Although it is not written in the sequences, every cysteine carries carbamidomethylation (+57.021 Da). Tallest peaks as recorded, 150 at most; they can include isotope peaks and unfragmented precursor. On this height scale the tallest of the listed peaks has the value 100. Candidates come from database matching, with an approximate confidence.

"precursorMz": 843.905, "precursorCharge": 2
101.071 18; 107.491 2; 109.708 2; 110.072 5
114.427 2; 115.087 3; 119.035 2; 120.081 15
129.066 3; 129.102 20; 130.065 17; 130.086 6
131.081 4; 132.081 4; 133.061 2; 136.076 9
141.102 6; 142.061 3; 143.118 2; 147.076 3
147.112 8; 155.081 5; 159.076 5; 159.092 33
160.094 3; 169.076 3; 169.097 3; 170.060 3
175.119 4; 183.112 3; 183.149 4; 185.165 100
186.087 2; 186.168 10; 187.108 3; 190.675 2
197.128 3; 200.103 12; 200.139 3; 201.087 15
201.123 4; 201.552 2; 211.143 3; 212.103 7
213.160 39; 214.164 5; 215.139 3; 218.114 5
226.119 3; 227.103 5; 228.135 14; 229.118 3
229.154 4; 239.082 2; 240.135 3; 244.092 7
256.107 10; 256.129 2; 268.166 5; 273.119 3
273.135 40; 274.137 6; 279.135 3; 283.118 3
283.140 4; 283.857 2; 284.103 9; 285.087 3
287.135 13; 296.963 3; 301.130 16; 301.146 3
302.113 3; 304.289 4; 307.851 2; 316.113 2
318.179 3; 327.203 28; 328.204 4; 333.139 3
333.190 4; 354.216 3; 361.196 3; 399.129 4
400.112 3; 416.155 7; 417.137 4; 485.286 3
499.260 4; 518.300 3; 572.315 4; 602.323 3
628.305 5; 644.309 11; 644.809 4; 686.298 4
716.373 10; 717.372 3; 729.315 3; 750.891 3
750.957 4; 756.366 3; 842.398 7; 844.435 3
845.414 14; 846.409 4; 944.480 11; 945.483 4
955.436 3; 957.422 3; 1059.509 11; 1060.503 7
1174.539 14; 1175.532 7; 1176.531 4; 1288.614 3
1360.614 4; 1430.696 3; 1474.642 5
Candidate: VINWDDVENRLDQA
Chance of being right: 99%
Modifications: none; Observed mass: 1685.795 Da; Termini: one end was not made by the enzyme
Matched peaks: 101.07 = imm Q | 159.09 = imm W | 160.09 = imm W 13C | 185.17 = a2 | 186.17 = a2 13C | 200.10 = y2-H2O | 201.09 = y2-NH3 | 213.16 = b2 | 214.16 = b2 13C | 218.11 = y2 | 316.11 = y3-NH3 | 327.20 = b3 | 328.20 = b3 13C | 333.14 = y3 | 416.16 = int NWD | 499.26 = int VENR | 602.32 = y5 | 628.31 = b5 | 716.37 = y6 | 717.37 = y6 13C | 729.32 = y12-NH3++ | 944.48 = y8 | 945.48 = y8 13C | 1059.51 = y9 | 1174.54 = y10 | 1360.61 = y11 | 1474.64 = y12

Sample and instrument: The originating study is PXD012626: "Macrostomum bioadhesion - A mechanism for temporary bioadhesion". Source species: Macrostomum lignano. Recorded for this sample: strain: DV1. Protease for the digest: trypsin. Setup: Q Exactive, HCD.